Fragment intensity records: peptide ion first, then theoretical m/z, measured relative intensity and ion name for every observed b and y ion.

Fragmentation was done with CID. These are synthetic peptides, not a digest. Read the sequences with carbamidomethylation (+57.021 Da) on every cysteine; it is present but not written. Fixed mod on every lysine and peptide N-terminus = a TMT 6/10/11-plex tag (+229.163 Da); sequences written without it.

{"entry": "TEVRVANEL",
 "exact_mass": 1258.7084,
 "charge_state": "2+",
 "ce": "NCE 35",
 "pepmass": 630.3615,
 "data": [[800.462, 100, "y7"], [460.260, 85, "b2"], [564.814, 85, "b8++"], [358.219, 23, "b4++"], [500.293, 23, "b7++"], [559.329, 19, "b3"], [929.505, 15, "y8"], [331.218, 12, "b1"], [443.271, 12, "b6++"], [407.753, 8, "b5++"], [701.394, 8, "y6"], [715.430, 4, "b4"], [885.536, 4, "b6"]]}

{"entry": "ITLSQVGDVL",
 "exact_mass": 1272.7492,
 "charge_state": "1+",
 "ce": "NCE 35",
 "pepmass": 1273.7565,
 "data": [[1043.593, 100, "b8"], [1142.662, 76, "b9"], [871.545, 36, "b6"], [772.477, 28, "b5"], [644.418, 10, "b4"], [557.386, 9, "b3"], [928.567, 9, "b7"], [444.302, 3, "b2"]]}

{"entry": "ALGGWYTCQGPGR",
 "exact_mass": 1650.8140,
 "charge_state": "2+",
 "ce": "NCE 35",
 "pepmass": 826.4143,
 "data": [[1238.537, 100, "y11"], [1351.621, 57, "y12"], [775.352, 43, "y7"], [414.291, 37, "b2"], [938.415, 37, "y8"], [714.414, 33, "b5"], [301.207, 32, "b1"], [1266.614, 32, "b9"], [1181.516, 30, "y10"], [877.477, 27, "b6"], [1124.494, 24, "y9"], [1323.635, 24, "b10"], [528.334, 21, "b4"], [978.525, 21, "b7"], [386.215, 19, "y4"], [674.304, 19, "y6"], [471.313, 18, "b3"], [1477.710, 12, "b12"], [1138.555, 9, "b8"], [676.314, 7, "y12++"], [329.193, 6, "y3"], [514.273, 5, "y5"], [562.751, 2, "y9++"], [1420.688, 2, "b11"]]}